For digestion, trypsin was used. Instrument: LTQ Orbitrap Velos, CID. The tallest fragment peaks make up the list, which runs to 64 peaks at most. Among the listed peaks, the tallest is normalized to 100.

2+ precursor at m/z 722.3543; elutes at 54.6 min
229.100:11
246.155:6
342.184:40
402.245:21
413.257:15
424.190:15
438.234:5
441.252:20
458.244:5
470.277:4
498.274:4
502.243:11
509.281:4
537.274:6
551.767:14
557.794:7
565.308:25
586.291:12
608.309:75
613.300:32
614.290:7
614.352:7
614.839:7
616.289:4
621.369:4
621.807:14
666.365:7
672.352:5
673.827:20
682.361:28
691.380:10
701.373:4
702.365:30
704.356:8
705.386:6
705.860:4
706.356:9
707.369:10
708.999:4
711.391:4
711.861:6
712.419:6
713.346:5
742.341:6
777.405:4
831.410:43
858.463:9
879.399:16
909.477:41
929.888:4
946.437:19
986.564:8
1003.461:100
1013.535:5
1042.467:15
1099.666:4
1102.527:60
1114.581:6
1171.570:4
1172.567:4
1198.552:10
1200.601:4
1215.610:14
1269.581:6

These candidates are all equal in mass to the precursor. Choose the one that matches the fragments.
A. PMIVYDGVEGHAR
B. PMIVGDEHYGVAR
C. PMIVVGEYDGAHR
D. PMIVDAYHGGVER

Option: B; peptide: PMIVGDEHYGVAR. Matched fragment ions of the b and y series: 13 for A, 22 for B, 12 for C and 11 for D.

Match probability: 0.99
Annotated peaks:
m/z 246.16: y(2) +AR
m/z 402.25: y(4) +GV
m/z 565.31: y(5) +Y
m/z 702.37: y(6) +H
m/z 831.41: y(7) +E
m/z 946.44: y(8) +D
m/z 1003.46: y(9) +G
m/z 1102.53: y(10) +V
m/z 551.77: y(10)^2
m/z 1215.61: y(11) +I
m/z 608.31: y(11)^2
m/z 673.83: y(12)^2 +M
m/z 229.10: b(2) +PM
m/z 342.18: b(3) +I
m/z 441.25: b(4) +V
m/z 498.27: b(5) +G
m/z 613.30: b(6) +D
m/z 742.34: b(7) +E
m/z 879.40: b(8) +H
m/z 1042.47: b(9) +Y
m/z 1198.55: b(11) +GV
m/z 1269.58: b(12) +A
m/z 413.26: a(4)
m/z 470.28: a(5)
m/z 713.35: precursor-18^2